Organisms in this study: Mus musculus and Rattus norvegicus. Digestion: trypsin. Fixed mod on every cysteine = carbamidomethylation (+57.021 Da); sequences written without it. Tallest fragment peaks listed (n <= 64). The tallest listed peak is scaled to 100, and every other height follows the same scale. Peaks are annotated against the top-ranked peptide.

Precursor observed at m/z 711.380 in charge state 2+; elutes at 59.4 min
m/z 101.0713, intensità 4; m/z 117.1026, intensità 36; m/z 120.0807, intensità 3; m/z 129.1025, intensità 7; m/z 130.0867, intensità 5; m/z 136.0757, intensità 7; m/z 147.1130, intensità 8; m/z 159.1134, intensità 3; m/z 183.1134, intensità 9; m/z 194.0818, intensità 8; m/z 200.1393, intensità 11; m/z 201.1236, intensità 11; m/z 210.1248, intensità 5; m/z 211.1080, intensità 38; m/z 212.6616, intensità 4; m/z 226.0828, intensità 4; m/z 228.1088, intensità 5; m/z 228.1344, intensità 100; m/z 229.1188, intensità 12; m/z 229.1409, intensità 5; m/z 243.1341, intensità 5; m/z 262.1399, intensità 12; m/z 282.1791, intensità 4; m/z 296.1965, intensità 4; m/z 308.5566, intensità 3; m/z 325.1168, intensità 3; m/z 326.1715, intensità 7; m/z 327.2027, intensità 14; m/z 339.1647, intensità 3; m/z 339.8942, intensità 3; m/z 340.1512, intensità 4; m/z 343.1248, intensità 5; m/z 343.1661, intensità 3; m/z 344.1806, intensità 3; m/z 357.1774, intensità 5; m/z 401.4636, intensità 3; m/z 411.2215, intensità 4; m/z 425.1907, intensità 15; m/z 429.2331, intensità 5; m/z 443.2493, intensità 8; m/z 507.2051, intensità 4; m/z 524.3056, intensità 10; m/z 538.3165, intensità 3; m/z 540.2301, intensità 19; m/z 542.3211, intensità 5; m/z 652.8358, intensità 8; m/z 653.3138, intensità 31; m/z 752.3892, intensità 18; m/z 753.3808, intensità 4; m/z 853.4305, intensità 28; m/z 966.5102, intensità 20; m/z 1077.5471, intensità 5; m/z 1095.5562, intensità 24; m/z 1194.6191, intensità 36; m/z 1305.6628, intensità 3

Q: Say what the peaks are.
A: b2 at 228.13 | b2-NH3 at 211.11 | y10 at 1194.62 | y5 at 653.31 | y7 at 853.43 | y9 at 1095.56 | y8 at 966.51 | y4 at 540.23 | y6 at 752.39 | b3 at 327.20 | VE internal at 229.12 | y2 at 262.14 | TV internal at 201.12 | a2 at 200.14 | TV-H2O internal at 183.11 | y1 at 147.11 | VELT internal at 443.25 | y11-H2O^2 at 652.84 | ELT-H2O internal at 326.17 | y1-H2O at 129.10 | immonium Y at 136.08 | QVE internal at 357.18 | y9-H2O at 1077.55 | y1-NH3 at 130.09 | TVLD internal at 429.23 | EL internal at 243.13 | b2-H2O at 210.12 | LDYD internal at 507.21 | immonium Q at 101.07 | y11-NH3 at 1305.66 | QVE-H2O internal at 339.16 | ELT internal at 344.18

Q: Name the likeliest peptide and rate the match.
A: VQVELTVLDYDK (99%)

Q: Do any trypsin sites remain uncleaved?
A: No site was missed.

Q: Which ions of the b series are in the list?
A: b2 and b3.

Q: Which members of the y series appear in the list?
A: y1, y2, y4, y5, y6, y7, y8, y9 and y10.

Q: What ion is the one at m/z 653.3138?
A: At m/z 653.3138: y5, corresponding to the last 5 residues (LDYDK), charge 1+.